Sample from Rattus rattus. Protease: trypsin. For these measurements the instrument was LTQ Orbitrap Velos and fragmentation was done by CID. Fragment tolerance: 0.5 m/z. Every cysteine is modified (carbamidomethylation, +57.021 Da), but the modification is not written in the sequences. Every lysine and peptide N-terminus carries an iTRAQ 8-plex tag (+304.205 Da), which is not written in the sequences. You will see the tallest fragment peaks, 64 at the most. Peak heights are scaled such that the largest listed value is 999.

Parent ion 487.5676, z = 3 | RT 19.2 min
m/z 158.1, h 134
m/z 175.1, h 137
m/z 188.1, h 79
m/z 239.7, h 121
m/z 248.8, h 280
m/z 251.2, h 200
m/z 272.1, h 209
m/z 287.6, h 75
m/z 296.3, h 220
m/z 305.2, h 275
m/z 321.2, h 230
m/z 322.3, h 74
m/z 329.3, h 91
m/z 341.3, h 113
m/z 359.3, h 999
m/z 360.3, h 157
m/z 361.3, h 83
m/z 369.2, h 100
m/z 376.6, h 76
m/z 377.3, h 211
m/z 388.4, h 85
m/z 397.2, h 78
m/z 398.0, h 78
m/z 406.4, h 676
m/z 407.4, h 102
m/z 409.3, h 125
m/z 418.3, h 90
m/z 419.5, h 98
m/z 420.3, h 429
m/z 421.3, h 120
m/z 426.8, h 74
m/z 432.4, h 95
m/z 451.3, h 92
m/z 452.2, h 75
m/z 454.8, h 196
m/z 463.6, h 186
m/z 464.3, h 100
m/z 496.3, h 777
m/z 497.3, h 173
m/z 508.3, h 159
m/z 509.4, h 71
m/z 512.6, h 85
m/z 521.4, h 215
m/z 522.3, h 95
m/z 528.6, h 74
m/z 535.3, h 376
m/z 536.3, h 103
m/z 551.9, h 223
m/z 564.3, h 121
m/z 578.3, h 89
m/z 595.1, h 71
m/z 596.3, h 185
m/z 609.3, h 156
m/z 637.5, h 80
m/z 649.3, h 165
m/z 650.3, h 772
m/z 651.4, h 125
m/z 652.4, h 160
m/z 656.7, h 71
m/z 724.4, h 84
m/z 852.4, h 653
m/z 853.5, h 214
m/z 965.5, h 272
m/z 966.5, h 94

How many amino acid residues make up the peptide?
Its length is 10 residues.

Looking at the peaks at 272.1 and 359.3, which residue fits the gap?
The match is serine (S): gap 87.2, residue mass 87.0.

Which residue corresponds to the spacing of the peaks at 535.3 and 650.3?
Gap 115.0: aspartate (D), residue mass 115.0.

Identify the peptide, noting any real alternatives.
- DDDSDLHSPR - 99%

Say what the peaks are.
  158.1 y1-NH3+
  175.1 y1+
  248.8 y4++
  272.1 y2+
  305.2 y5++
  359.3 y3+
  360.3 y3+ M+1
  397.2 y7-H2O++
  406.4 y7++
  420.3 b1+
  421.3 b1+ M+1
  426.8 b5++
  463.6 y8++
  496.3 y4+
  497.3 y4+ M+1
  521.4 y9++
  535.3 b2+
  536.3 b2+ M+1
  551.9 b7++
  609.3 y5+
  650.3 b3+
  651.4 b3+ M+1
  724.4 y6+
  852.4 b5+
  853.5 b5+ M+1
  965.5 b6+
  966.5 b6+ M+1

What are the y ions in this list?
y1, y2, y3, y4, y5, y6, y7, y8 and y9.

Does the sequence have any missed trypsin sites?
Missed sites: 0.

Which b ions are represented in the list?
b1, b2, b3, b5, b6 and b7.

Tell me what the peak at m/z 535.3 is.
Ion b2+ is the peak at m/z 535.3: the first 2 residues (DD), charge 1+.